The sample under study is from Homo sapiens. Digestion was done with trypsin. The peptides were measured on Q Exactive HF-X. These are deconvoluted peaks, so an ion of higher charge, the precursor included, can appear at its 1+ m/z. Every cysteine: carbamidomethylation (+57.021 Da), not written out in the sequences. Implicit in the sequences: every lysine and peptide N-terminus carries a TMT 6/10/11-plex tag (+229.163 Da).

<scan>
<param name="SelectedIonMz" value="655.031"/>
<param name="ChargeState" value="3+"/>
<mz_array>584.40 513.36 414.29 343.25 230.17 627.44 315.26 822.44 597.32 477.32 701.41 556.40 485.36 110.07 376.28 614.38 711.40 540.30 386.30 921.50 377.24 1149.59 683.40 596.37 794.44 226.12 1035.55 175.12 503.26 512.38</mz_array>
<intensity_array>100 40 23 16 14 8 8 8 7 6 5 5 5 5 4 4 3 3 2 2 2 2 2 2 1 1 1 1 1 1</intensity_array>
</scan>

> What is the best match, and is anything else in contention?
FYGPQVNNISHTK, secure

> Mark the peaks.
230.17 [intact tag], 822.44 [b5], 597.32 [b3], 477.32 [y2], 701.41 [y4], 110.07 [imm H], 376.28 [y1], 614.38 [y3], 540.30 [b2], 921.50 [b6], 377.24 [b1], 1149.59 [b8], 683.40 [y4-H2O], 596.37 [y3-H2O], 794.44 [a5], 1035.55 [b7]

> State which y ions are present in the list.
y1, y2, y3 and y4.

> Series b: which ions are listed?
b1, b2, b3, b5, b6, b7 and b8.

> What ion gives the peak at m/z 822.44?
Peak m/z 822.44 -> b5: the first 5 residues (FYGPQ), charge 1+.

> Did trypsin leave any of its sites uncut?
There are none.